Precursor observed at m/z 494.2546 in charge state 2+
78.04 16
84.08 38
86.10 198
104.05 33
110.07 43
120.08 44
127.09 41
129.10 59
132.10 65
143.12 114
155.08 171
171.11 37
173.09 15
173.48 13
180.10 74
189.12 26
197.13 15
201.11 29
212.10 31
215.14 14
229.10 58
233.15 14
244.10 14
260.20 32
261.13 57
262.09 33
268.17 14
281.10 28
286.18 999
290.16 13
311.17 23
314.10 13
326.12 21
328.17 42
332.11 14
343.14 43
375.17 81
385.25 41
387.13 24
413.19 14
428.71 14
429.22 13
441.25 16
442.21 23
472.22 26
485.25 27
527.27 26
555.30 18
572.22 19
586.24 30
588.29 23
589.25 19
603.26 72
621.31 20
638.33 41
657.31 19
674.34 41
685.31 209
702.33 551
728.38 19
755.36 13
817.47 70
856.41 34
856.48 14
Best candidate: LM(+15.99)NPMVPGL
Conf.: 0.99
Mods: oxidation on M2
Formula: C43H74N10O12S2
Mass error: +1.8 ppm
Matched intensity: 77%
Bonds covered: 7 of 8
Protein match: Tyrosine--tRNA ligase, cytoplasmic (YARS1, P54577)
Organism: Homo sapiens
Residues whose order the peaks leave open: L1-M2
Assigned peaks:
78.04 16 unknown
84.08 38 unknown
86.10 198 imm. L/I
104.05 33 imm. M
110.07 43 unknown
120.08 44 unknown
127.09 41 int. PG-CO
129.10 59 unknown
132.10 65 y1+
143.12 114 unknown
155.08 171 int. PG
171.11 37 y2-H2O+
173.09 15 unknown
173.48 13 unknown
180.10 74 unknown
189.12 26 y2+
197.13 15 b2-CH4SO+
201.11 29 int. PM-CO
212.10 31 int. NP
215.14 14 unknown
229.10 58 int. PM
233.15 14 unknown
244.10 14 unknown
260.20 32 unknown
261.13 57 b2+
262.09 33 int. M(+15.99)N
268.17 14 y3-H2O+
281.10 28 unknown
286.18 999 y3+
290.16 13 unknown
311.17 23 b3-CH4SO+
314.10 13 unknown
326.12 21 unknown
328.17 42 int. PMV
332.11 14 unknown
343.14 43 int. NPM
375.17 81 b3+
385.25 41 y4+
387.13 24 unknown
413.19 14 unknown
428.71 14 unknown
429.22 13 unknown
441.25 16 unknown
442.21 23 int. NPMV
472.22 26 b4+
485.25 27 p-H2O++
527.27 26 unknown
555.30 18 unknown
572.22 19 unknown
586.24 30 b5-NH3+
588.29 23 unknown
589.25 19 unknown
603.26 72 b5+
621.31 20 unknown
638.33 41 b6-CH4SO+
657.31 19 unknown
674.34 41 a6+
685.31 209 b6-NH3+
702.33 551 b6+
728.38 19 unknown
755.36 13 unknown
817.47 70 unknown
856.41 34 b8+
856.48 14 unknown

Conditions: The biological source of the sample is Homo sapiens. Sample conditions: run type: fraction series; strain: SK-N-MC expressing HLA-A*02:01; material: cells; health: Ewing sarcoma; treatment: interferon gamma; dose: 100 IU/mL; time: 24 h; extract: HLA class I peptides (bb7.2 immunoprecipitation); fraction: 7. Data were acquired on peptides that had not been treated with a protease. Instrument: Orbitrap Fusion, HCD.